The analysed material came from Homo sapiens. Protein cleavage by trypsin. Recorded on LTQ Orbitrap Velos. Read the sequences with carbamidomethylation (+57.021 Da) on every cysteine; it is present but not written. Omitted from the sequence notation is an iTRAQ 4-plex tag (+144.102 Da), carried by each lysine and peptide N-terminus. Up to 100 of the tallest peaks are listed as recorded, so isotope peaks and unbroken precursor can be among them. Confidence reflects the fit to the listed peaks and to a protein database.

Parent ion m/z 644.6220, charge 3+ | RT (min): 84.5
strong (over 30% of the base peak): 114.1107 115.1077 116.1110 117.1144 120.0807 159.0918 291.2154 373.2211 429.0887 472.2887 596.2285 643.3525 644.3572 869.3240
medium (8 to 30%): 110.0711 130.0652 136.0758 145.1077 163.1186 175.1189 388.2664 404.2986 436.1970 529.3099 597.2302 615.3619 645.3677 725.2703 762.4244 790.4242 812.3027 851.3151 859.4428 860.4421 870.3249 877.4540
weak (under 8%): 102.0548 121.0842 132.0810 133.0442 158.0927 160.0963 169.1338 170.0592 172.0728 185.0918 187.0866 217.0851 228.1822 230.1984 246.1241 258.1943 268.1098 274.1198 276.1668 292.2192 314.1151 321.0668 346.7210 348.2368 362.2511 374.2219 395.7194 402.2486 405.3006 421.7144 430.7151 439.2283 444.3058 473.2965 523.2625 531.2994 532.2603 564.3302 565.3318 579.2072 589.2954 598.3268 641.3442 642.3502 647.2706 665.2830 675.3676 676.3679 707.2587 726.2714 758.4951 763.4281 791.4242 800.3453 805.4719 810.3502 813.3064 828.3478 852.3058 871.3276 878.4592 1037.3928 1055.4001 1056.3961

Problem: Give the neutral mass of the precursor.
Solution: Computed: 1930.844 Da. Method: (m/z − 1.00728) × 3.

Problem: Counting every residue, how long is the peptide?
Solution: It has 15 residues.

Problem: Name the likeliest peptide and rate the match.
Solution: {"LDVGNFSWGSECCTR": "99%"}

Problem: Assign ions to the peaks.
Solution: 175.1189 y1; 276.1668 y2; 436.1970 y3; 596.2285 y4; 725.2703 y5; 812.3027 y6; 869.3240 y7; 1055.4001 y8; 258.1943 b1; 373.2211 b2; 472.2887 b3; 529.3099 b4; 790.4242 b6; 877.4540 b7; 158.0927 y1-NH3; 579.2072 y4-NH3; 707.2587 y5-H2O; 851.3151 y7-H2O; 852.3058 y7-NH3; 1037.3928 y8-H2O; 859.4428 b7-H2O; 230.1984 a1; 762.4244 a6; 172.0728 internal GN; 246.1241 internal SW-CO; 274.1198 internal SW; 321.0668 internal CC; 102.0548 immonium E; 120.0807 immonium F; 133.0442 immonium C(cam); 159.0918 immonium W; 145.1077 intact tag; 114.1107 tag reporter; 115.1077 tag reporter; 116.1110 tag reporter; 117.1144 tag reporter; 121.0842 immonium F+i; 160.0963 immonium W+i; 374.2219 b2+i; 473.2965 b3+i; 597.2302 y4+i; 726.2714 y5+i; 763.4281 a6+i; 791.4242 b6+i; 813.3064 y6+i; 860.4421 b7-H2O+i; 870.3249 y7+i; 871.3276 y7+2i; 878.4592 b7+i; 1056.3961 y8+i

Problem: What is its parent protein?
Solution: Small ribosomal subunit protein eS8 (RPS8, P62241), residues 60 to 74.

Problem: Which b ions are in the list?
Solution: b1, b2, b3, b4, b6 and b7.

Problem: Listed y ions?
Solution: y1, y2, y3, y4, y5, y6, y7 and y8.